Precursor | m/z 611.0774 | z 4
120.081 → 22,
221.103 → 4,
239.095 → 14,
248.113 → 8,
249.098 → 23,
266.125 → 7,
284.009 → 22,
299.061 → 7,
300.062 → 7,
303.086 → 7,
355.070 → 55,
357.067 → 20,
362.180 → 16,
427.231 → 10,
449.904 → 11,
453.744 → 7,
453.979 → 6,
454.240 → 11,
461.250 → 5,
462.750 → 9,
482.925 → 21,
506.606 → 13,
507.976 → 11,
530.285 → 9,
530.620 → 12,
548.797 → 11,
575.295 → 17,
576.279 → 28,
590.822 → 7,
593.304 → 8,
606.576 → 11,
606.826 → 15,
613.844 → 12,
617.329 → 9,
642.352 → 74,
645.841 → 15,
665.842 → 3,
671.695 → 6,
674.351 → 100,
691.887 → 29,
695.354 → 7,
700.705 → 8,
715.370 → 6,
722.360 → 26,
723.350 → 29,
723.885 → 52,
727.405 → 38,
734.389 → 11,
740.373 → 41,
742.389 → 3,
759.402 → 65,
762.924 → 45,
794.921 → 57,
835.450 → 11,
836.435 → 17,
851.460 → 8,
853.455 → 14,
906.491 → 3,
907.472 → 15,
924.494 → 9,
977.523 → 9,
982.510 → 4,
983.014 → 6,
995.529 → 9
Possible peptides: {"QHLVDFLAAVGGHFRM(+15.99)GTLLSR": "99%"}
Mods: oxidation on M16
Elemental formula: C109H173N33O29S
Share of listed intensity explained: 83%
Bonds covered: 11 of 21
Protein: Tyrosine--tRNA ligase, mitochondrial (YARS2, Q9Y2Z4)
Location: 180-201
Precursor neutral mass: 2440.280 Da
Ion assignments:
120.081 → 22 = imm(F),
221.103 → 4 = ?,
239.095 → 14 = ?,
248.113 → 8 = b2-H2O,
249.098 → 23 = b2-NH3,
266.125 → 7 = b2,
284.009 → 22 = ?,
299.061 → 7 = ?,
300.062 → 7 = ?,
303.086 → 7 = ?,
355.070 → 55 = ?,
357.067 → 20 = ?,
362.180 → 16 = b3-NH3,
427.231 → 10 = b7²⁺,
449.904 → 11 = y12³⁺,
453.744 → 7 = b8-H2O²⁺,
453.979 → 6 = ?,
454.240 → 11 = b8-NH3²⁺,
461.250 → 5 = b4-NH3,
462.750 → 9 = b8²⁺,
482.925 → 21 = y13³⁺,
506.606 → 13 = y14³⁺,
507.976 → 11 = ?,
530.285 → 9 = y15³⁺,
530.620 → 12 = y15³⁺ iso1,
548.797 → 11 = y9²⁺,
575.295 → 17 = b5-H2O,
576.279 → 28 = b5-NH3,
590.822 → 7 = ?,
593.304 → 8 = b5,
606.576 → 11 = precursor-H2O⁴⁺,
606.826 → 15 = precursor-NH3⁴⁺,
613.844 → 12 = y11-CH4SO²⁺,
617.329 → 9 = y10²⁺,
642.352 → 74 = y12-CH4SO²⁺,
645.841 → 15 = y11²⁺,
665.842 → 3 = y12-NH3²⁺,
671.695 → 6 = ?,
674.351 → 100 = y12²⁺,
691.887 → 29 = y13-CH4SO²⁺,
695.354 → 7 = ?,
700.705 → 8 = ?,
715.370 → 6 = y13-NH3²⁺,
722.360 → 26 = b6-H2O,
723.350 → 29 = b6-NH3,
723.885 → 52 = y13²⁺,
727.405 → 38 = y14-CH4SO²⁺,
734.389 → 11 = ?,
740.373 → 41 = b6,
742.389 → 3 = ?,
759.402 → 65 = y14²⁺,
762.924 → 45 = y15-CH4SO²⁺,
794.921 → 57 = y15²⁺,
835.450 → 11 = b7-H2O,
836.435 → 17 = b7-NH3,
851.460 → 8 = y16²⁺,
853.455 → 14 = b7,
906.491 → 3 = b8-H2O,
907.472 → 15 = b8-NH3,
924.494 → 9 = b8,
977.523 → 9 = b9-H2O,
982.510 → 4 = y18²⁺,
983.014 → 6 = y18²⁺ iso1,
995.529 → 9 = b9

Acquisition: Taxonomy: Homo sapiens. Digestion protease: trypsin. Fragmentation by HCD.